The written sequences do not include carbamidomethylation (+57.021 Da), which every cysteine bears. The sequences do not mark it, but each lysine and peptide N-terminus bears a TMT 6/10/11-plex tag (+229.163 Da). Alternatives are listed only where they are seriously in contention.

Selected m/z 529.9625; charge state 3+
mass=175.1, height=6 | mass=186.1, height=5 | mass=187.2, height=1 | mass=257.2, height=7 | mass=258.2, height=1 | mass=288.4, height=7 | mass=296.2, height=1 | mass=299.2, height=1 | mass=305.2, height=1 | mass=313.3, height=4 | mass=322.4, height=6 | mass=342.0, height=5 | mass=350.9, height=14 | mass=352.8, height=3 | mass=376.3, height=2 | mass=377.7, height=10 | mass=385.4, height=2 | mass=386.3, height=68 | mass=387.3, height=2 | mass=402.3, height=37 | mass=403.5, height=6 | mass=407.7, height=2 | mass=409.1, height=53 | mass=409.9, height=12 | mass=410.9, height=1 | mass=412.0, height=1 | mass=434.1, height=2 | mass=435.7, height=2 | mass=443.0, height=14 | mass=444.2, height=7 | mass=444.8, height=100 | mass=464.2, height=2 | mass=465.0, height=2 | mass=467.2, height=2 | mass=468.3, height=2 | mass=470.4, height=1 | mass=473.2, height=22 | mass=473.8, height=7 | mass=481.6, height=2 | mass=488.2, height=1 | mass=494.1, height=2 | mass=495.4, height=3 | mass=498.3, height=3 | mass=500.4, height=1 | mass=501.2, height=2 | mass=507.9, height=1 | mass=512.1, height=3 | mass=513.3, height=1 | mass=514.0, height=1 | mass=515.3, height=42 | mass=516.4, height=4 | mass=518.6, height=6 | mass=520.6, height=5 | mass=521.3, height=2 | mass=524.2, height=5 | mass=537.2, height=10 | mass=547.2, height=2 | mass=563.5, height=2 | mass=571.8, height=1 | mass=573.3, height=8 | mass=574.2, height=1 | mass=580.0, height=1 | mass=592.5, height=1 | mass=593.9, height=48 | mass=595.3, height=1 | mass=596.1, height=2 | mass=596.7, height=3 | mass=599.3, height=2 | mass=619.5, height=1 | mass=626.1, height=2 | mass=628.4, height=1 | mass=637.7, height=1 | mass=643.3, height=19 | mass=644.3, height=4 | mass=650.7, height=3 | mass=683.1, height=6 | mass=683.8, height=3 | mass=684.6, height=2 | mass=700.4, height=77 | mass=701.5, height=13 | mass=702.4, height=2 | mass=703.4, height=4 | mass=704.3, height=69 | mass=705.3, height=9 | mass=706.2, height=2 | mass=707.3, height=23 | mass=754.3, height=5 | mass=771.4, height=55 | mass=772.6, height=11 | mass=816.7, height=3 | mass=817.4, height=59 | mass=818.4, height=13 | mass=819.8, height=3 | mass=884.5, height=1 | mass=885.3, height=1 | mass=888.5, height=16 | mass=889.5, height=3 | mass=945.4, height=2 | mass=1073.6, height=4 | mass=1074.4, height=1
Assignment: LDDMIAGQLNLR
Conf.: very strong, 99%
Modifications: only the fixed ones
Calculated mass: 1586.8653 Da
Bond coverage: 8 of 11
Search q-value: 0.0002
From protein: Penicillin acylase 2 (PAPYR_10525, A0ABQ8UCX8)
Protein positions: 915-926
Precursor neutral mass: 1586.866 Da
Identified fragments:
y1 175.1
y6++ 350.9
y7-NH3++ or y7-H2O++ 377.7
y7++ 386.3
y3 402.3
y3 iso1 403.5
b6-H2O++ 435.7
y8++ 443.0
b6++ 444.8
b7-H2O++ 464.2
b7++ 473.2
y4-NH3 498.3
y4 515.3
y4 iso1 516.4
b8++ 537.2
b3 573.3
b3 iso1 574.2
b9++ 593.9
y5 643.3
y5 iso1 644.3
y6 700.4
y6 iso1 701.5
b4 704.3
b4 iso1 705.3
b11++ 707.3
y7 771.4
b5 817.4
b5 iso1 818.4
b6 888.5
b6 iso1 889.5
b7 945.4
b8 1073.6
b8 iso1 1074.4

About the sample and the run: The specimen is from Paratrimastix pyriformis. The sample: material: cells; tmt channels: differential centrifugation subcellular fractions (LOPIT). The digestion used trypsin. Instrument: Orbitrap Fusion (fragmentation by CID). MS2 resolution: low (0.5 m/z tolerance).